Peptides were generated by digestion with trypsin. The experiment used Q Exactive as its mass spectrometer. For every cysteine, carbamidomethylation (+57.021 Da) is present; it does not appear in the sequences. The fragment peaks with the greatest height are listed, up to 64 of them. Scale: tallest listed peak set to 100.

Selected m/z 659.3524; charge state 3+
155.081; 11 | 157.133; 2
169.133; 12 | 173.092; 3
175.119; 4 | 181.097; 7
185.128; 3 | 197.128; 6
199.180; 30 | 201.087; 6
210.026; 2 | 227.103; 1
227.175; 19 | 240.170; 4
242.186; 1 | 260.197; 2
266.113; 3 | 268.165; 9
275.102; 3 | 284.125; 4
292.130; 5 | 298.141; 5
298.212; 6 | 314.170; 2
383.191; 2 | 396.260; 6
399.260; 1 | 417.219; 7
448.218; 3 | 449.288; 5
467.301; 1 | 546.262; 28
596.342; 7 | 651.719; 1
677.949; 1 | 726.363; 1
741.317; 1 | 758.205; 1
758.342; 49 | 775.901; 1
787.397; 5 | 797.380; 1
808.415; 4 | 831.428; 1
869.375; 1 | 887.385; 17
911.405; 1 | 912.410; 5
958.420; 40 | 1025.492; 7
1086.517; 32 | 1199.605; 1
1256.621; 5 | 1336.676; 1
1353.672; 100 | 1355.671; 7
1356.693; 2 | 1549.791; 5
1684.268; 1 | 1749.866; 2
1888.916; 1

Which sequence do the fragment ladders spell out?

The precursor appears at m/z 659.3524 with charge 3+; its neutral mass is 1975.035 Da.

y-ion series, C-terminus onward, starting at 19.018 (water plus a proton):
y1 175.119: +156.101 = R
y? 417.219: +242.100 = maybe N + Q; order not shown
y? 546.262: +129.043 = E
y? 758.342: +212.080 = maybe D + P; order not shown
y? 887.385: +129.043 = E
y? 958.420: +71.035 = A
y? 1086.517: +128.097 = K
y? 1199.605: +113.088 = L/I
y? 1256.621: +57.016 = G
y? 1353.672: +97.051 = P
y? 1549.791: +196.119 = maybe P + V; order not shown
y? 1749.866: +200.075 = maybe A + E; order not shown
End of the y ladder to MH+: 226.18 = a gap consistent with L/I + L/I

b-ion series, N-terminus onward, starting at 1.007 (a proton):
b2 227.175: +226.168 = a gap consistent with L/I + L/I
b3 298.212: +71.037 = A

b 298.212 plus y 1549.791 differs from the neutral mass plus two protons by 129.05 = E

Together the steps give (226.168 Da)AE(196.119 Da)PGLKAE(212.080 Da)E(242.100 Da)R, with each open stretch written as its mass. L is written for L/I.

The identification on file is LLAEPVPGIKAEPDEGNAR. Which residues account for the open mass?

- LL: calculated 226.168, observed 226.168
- PV: calculated 196.121, observed 196.119
- PD: calculated 212.080, observed 212.080
- GNA: calculated 242.102, observed 242.100
Total: 1975.037 Da calculated, 1975.035 Da from the precursor.

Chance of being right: 99%
Annotation: 155.081 is internal-PG, 157.133 is internal-LA-CO, 169.133 is internal-PV-CO, 173.092 is internal-AE-CO, 175.119 is y1, 185.128 is internal-LA, 197.128 is internal-PV, 199.180 is a2, 201.087 is internal-AE, 227.103 is internal-EP, 227.175 is b2, 242.186 is internal-IK, 268.165 is internal-PGI, 298.141 is internal-AEP, 298.212 is b3, 314.170 is internal-LAE, 396.260 is internal-PGIK, 417.219 is y4, 546.262 is y5, 596.342 is internal-PGIKAE, 741.317 is y7-NH3, 758.342 is y7, 869.375 is y8-H2O, 887.385 is y8, 958.420 is y9, 1086.517 is y10, 1199.605 is y11, 1256.621 is y12, 1353.672 is y13, 1549.791 is y15, 1749.866 is y17